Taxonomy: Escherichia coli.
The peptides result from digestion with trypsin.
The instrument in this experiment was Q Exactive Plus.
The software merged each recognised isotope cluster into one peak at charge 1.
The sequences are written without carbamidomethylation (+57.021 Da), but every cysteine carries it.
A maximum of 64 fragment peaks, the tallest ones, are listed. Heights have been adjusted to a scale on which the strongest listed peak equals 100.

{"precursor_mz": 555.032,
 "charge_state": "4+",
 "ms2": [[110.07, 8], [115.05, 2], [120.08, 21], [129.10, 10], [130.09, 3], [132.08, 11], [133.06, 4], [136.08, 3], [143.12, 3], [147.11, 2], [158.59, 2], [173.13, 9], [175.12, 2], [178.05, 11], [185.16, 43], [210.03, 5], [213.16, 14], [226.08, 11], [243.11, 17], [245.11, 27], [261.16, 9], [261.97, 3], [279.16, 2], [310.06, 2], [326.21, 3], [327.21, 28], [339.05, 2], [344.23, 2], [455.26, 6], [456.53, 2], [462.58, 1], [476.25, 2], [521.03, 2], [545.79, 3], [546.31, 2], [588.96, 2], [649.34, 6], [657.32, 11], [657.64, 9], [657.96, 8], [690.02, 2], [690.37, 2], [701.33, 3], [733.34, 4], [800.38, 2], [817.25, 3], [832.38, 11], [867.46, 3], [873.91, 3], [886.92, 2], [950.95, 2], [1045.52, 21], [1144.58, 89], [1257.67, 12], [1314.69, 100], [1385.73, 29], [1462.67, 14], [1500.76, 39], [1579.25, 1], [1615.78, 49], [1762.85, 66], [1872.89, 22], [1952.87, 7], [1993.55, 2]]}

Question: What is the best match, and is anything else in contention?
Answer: VLNQFDDAGIVTRHNFEGGK, probability 99%

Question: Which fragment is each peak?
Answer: 110.07 [imm. H] | 115.05 [int GG] | 120.08 [imm. F] | 129.10 [y1-H2O] | 130.09 [y1-NH3] | 147.11 [y1] | 185.16 [a2] | 213.16 [b2] | 243.11 [int NQ] | 261.16 [y3] | 455.26 [b4] | 462.58 [y13+++] | 649.34 [y12-NH3++] | 832.38 [b7] | 1045.52 [y9] | 1144.58 [y10] | 1257.67 [y11] | 1314.69 [y12] | 1385.73 [y13] | 1500.76 [y14] | 1615.78 [y15] | 1762.85 [y16] | 1872.89 [y17-H2O]

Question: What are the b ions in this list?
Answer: b2, b4 and b7.

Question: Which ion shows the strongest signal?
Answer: You are looking at y12 at m/z 1314.69, which corresponds to the last 12 residues (GIVTRHNFEGGK), charge 1+.

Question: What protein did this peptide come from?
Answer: Ferric uptake regulation protein (fur, P0A9B1), residues 58 to 77.

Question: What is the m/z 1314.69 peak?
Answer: m/z 1314.69 is due to y12, that is, the last 12 residues (GIVTRHNFEGGK), charge 1+.